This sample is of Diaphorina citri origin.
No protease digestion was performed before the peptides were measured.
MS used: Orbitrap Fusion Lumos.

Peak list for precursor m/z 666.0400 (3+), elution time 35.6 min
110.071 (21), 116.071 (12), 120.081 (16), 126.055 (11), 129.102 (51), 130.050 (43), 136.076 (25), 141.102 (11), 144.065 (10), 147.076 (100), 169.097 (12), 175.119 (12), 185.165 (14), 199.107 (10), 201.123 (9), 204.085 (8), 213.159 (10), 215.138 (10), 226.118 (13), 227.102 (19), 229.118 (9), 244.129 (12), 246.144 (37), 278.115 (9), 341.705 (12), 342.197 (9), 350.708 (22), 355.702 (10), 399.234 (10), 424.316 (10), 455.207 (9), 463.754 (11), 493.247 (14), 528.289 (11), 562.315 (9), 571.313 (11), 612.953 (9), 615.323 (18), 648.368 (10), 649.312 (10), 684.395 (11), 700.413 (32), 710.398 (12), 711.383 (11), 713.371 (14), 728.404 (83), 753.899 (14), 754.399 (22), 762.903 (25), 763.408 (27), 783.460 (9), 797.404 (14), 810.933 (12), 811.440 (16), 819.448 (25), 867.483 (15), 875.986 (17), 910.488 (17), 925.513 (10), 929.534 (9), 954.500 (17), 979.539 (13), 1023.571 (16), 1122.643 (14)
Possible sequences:
* QRKDSIPEIDDKVILVQ	0.99
Modifications: none; Chemical formula: C87H150N24O29; Monoisotopic mass: 1995.1001 Da; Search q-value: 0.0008; Source protein: Collagen alpha-5(IV) chain-like (LOC103517630, A0A3Q0J9W2); Taxon: Diaphorina citri
Labelled peaks:
- 130.050: y(1)-NH3
- 147.076: y(1)
- 185.165: internal VI-CO
- 199.107: internal PE-CO
- 201.123: internal SI
- 213.159: internal VI
- 227.102: internal PE
- 229.118: y(2)-NH3
- 244.129: internal KD
- 246.144: y(2)
- 342.197: y(3)-NH3
- 355.702: b(6)-H2O^2
- 528.289: b(4)
- 615.323: b(5)
- 700.413: a(6)
- 710.398: b(6)-H2O
- 711.383: b(6)-NH3
- 713.371: b(12)^2
- 728.404: b(6)
- 753.899: b(13)-H2O^2
- 754.399: b(13)-NH3^2
- 762.903: b(13)^2
- 763.408: b(13)^2 M+1
- 810.933: b(14)-NH3^2
- 811.440: b(14)-NH3^2 M+1
- 819.448: b(14)^2
- 867.483: b(15)-NH3^2
- 875.986: b(15)^2
- 925.513: b(16)^2
- 929.534: y(8)
- 954.500: b(8)